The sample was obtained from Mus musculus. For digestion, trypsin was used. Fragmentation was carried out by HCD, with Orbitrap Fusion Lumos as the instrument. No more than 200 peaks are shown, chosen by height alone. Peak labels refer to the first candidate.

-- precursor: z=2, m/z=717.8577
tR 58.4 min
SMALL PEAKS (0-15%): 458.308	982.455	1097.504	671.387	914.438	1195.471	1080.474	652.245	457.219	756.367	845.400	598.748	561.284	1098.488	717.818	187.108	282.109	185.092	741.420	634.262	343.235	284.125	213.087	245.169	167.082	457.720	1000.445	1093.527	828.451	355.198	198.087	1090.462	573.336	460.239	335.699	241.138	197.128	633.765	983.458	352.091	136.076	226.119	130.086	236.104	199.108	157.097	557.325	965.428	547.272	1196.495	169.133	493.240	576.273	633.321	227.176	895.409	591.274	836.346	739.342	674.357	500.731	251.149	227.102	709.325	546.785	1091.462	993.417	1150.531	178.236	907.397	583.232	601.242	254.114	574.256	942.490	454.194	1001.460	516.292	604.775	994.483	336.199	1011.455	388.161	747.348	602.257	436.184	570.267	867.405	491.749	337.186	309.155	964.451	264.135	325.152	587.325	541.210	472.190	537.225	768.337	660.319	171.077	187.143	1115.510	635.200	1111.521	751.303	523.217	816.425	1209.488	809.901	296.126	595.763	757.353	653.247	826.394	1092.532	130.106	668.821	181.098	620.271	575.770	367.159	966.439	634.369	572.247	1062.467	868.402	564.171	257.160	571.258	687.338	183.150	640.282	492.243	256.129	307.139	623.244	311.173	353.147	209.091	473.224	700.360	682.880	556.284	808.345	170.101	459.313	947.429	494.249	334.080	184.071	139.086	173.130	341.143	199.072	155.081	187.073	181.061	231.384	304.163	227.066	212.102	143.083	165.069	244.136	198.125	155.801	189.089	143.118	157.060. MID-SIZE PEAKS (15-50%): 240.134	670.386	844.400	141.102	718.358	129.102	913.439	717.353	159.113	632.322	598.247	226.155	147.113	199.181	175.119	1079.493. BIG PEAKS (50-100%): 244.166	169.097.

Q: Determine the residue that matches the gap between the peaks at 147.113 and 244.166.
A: Observed difference: 97.053. Matching residue: proline (P). Residue mass: 97.053.

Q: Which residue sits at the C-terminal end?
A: Lysine, K.

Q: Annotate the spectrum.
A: 129.102 y1-H2O, 130.086 y1-NH3, 130.106 y1-H2O iso1, 147.113 y1, 199.181 a2, 226.155 y2-H2O, 227.176 b2, 244.166 y2, 245.169 y2 iso1, 343.235 y3, 557.325 y5, 595.763 y10-H2O++, 602.257 b5-NH3, 604.775 y10++, 816.425 y7, 993.417 b8, 1062.467 y9-H2O, 1080.474 y9

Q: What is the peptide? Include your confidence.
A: LLQS[Phospho]PC[Carbamidomethyl]VDVVPK
Est. probability: 99%